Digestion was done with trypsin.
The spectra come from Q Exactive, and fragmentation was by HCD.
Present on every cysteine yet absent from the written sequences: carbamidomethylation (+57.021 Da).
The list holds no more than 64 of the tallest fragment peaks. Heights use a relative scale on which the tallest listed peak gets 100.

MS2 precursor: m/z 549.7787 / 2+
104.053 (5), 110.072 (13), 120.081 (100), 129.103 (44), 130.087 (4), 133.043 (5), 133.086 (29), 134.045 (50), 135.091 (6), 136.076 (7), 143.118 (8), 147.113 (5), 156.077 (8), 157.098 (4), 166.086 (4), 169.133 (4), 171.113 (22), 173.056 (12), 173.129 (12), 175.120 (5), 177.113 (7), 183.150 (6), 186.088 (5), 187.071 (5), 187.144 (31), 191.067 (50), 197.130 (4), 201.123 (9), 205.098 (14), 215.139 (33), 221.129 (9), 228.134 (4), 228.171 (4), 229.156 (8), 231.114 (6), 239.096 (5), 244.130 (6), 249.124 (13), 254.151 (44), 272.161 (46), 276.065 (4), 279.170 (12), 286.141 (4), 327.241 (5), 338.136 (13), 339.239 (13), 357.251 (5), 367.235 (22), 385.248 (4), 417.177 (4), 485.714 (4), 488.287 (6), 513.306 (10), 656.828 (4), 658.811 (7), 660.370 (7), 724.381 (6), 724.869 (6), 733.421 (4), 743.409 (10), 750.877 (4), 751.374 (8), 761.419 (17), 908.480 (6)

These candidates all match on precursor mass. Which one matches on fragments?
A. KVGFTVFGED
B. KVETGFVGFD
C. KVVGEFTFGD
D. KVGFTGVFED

Answer: C
Matched b and y ions: 2 for A, 4 for B, 9 for C and 2 for D.

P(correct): 99%
Fragment ions: 120.08 imm(F) | 134.05 y1 | 173.06 y2-H2O | 191.07 y2 | 228.17 b2 | 286.14 internal VGE | 327.24 b3 | 338.14 y3 | 367.24 b4-NH3 | 513.31 b5 | 660.37 b6 | 733.42 a7 | 743.41 b7-H2O | 761.42 b7 | 908.48 b8